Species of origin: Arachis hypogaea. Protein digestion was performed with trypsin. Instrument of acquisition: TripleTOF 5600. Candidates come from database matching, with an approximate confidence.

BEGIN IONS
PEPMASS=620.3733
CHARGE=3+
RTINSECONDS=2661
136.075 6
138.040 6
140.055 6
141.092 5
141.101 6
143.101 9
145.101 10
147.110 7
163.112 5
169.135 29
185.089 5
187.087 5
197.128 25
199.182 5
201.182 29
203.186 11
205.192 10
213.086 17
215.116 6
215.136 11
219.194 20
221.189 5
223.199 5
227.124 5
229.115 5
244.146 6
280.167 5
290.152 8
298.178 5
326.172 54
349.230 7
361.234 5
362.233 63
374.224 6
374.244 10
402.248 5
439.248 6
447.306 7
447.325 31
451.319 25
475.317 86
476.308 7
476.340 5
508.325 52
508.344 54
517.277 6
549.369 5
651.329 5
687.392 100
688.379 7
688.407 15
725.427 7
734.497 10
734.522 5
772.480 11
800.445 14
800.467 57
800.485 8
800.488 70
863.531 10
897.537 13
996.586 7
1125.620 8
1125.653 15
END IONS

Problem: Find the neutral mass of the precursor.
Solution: The value is 1858.098 Da, the product of (m/z − 1.00728) and 3.

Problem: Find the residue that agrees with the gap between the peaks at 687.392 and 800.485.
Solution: Difference 113.093, in line with leucine or isoleucine (L/I) (residue mass 113.084).

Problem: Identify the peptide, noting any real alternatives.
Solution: [iTRAQ8plex]-GIPDLPVELLGK[iTRAQ8plex]
Confidence: 99%

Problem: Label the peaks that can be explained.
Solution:
* 451.319 = y(1)
* 508.344 = y(2)
* 734.497 = y(4)
* 362.233 = b(1)
* 475.317 = b(2)
* 687.392 = b(4)
* 800.485 = b(5)
* 897.537 = b(6)
* 996.586 = b(7)
* 1125.653 = b(8)
* 447.325 = a(2)
* 326.172 = int(IPD)

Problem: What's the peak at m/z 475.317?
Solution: Peak m/z 475.317 -> b(2): the first 2 residues (GI), charge 1+.